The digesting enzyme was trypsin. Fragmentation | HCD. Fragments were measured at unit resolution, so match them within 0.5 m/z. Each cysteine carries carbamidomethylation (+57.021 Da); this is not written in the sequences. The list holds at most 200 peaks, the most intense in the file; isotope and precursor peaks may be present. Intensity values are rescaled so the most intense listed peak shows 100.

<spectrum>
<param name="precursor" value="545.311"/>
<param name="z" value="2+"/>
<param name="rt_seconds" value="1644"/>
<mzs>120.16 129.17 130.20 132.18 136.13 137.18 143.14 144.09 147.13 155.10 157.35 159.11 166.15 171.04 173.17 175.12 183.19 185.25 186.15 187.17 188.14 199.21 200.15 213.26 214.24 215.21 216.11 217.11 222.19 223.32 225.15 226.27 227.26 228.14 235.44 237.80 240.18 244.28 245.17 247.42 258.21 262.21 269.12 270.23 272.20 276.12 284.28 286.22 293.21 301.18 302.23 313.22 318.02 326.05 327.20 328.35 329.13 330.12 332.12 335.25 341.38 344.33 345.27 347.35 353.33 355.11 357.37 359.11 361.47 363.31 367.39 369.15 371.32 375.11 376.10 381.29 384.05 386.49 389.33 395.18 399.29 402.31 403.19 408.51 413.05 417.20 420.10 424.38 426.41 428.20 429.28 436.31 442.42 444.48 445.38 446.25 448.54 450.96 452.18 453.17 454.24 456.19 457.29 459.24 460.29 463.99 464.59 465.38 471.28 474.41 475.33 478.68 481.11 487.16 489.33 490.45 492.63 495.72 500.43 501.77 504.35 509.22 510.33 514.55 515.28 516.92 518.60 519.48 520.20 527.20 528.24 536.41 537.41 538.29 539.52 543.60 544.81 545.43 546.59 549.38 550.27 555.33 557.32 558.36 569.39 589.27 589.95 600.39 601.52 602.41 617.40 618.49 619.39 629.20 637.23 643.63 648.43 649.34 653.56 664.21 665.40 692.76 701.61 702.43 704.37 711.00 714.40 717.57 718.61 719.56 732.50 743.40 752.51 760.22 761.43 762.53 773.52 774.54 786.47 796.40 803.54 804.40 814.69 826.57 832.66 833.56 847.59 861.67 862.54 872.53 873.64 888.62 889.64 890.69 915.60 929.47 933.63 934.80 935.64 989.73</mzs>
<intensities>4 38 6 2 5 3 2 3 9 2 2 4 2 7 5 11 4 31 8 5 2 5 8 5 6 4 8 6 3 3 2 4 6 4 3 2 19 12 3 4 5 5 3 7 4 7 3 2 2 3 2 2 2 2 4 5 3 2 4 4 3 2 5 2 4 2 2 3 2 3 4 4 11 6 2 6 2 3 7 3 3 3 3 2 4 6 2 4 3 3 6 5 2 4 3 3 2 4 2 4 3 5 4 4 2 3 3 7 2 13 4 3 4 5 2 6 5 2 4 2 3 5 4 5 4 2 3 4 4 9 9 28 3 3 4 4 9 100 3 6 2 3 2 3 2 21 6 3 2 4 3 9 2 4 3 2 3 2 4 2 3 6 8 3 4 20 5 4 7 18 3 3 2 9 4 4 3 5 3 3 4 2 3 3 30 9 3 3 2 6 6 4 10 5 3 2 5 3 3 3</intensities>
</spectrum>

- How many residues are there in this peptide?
  Its length is 9 residues.

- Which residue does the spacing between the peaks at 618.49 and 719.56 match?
  For a gap of 101.07, the match is threonine (T), with residue mass 101.05.

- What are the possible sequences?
  * EKLTQTLEK (prob. 98%)

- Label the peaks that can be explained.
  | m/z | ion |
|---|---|
| 389.33 | y(3) +LEK |
| 490.45 | y(4) +T |
| 618.49 | y(5) +Q |
| 719.56 | y(6) +T |
| 832.66 | y(7) +L |
| 258.21 | b(2) +EK |
| 371.32 | b(3) +L |
| 129.17 | y(1)-H2O |
| 240.18 | b(2)-H2O |
| 353.33 | b(3)-H2O |
| 536.41 | prec-H2O^2 |
| 619.39 | y(5) isotope |
| 833.56 | y(7) isotope |

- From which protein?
  Endonuclease MutS2 (mutS2, Q9RSZ3), residues 168 to 176.

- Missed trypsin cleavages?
  1, C-terminal to K2.

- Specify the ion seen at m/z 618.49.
  The peak at m/z 618.49 belongs to y(5), i.e. the last 5 residues (QTLEK), charge 1+.

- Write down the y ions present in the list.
  y3, y4, y5, y6 and y7.